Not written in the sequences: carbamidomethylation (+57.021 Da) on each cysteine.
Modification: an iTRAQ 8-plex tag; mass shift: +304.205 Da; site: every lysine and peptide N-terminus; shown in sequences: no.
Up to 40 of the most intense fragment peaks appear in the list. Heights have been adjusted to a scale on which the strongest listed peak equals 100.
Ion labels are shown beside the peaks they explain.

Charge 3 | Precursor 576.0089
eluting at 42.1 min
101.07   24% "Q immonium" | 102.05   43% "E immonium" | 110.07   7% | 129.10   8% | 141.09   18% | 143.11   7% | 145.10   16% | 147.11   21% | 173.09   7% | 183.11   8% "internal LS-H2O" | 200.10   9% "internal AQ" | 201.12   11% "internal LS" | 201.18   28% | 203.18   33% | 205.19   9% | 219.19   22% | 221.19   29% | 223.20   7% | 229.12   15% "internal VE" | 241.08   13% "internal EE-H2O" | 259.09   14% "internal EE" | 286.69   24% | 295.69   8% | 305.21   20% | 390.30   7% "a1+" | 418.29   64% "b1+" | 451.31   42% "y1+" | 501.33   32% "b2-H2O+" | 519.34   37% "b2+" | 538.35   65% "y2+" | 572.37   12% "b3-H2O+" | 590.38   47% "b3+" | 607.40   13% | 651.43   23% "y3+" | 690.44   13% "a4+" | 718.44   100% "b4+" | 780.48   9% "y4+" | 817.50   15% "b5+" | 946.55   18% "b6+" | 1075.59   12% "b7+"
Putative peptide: LTAQVEELSK
Certainty: confident, 99%
Chemical formula: C62[13C]14H132N18[15N]2O24; Cleavages seen: 9 of 9; Observed mass: 1725.005 Da

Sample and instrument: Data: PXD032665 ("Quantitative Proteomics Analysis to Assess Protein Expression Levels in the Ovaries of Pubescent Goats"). This one is from Capra hircus. The sample: strain: Anhui white goat; material: ovary; itraq mix: prepubertal and pubertal ovaries. Proteins were digested with trypsin. The instrument in this experiment was Q Exactive HF.